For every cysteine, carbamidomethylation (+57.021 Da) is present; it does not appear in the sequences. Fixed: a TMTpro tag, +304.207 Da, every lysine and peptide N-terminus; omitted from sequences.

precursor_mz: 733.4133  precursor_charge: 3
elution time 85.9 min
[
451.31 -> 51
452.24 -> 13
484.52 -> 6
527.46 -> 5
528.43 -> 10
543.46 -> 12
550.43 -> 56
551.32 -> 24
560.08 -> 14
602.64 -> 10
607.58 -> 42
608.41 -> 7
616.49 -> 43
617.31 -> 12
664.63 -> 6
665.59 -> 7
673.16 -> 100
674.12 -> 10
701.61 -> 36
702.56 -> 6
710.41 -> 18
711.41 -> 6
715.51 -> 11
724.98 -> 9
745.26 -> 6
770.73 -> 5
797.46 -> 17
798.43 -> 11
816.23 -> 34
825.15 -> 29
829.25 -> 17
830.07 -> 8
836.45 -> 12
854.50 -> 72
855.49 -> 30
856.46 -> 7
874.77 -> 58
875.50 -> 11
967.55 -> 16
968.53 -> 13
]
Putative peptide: HQVAYNTLIGSCVK
Certainty: almost certain
Next best: none in contention
PTMs: only the fixed ones
Theoretical neutral mass: 2197.2175 Da
Precursor mass error: +0.3 ppm
Share of listed intensity explained: 76%
Bond coverage: 7 of 13
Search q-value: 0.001
Protein's organism: Homo sapiens
Annotation: 451.31 = y1; 484.52 = y6++; 550.43 = y2; 551.32 = y2 13C; 560.08 = b7++; 607.58 = b8-H2O++; 616.49 = b8++; 673.16 = b9++; 701.61 = b10++; 710.41 = y3; 711.41 = y3 13C; 797.46 = y4; 798.43 = y4 13C; 825.15 = b12++; 836.45 = y5-H2O; 854.50 = y5; 855.49 = y5 13C; 874.77 = b13++; 875.50 = a5; 967.55 = y6

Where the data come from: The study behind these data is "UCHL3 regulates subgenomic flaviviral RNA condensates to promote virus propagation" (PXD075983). Source species: Homo sapiens. Biotin-labelled proteins captured on streptavidin magnetic beads, eluted by boiling, digested, TMT labelled, peptides fractionated; LC-MS/MS on Q Exactive Orbitrap. Digestion was done with trypsin. Instrument and fragmentation method: Q Exactive HF, CID. Low-resolution MS/MS; allow 0.5 m/z on fragment masses.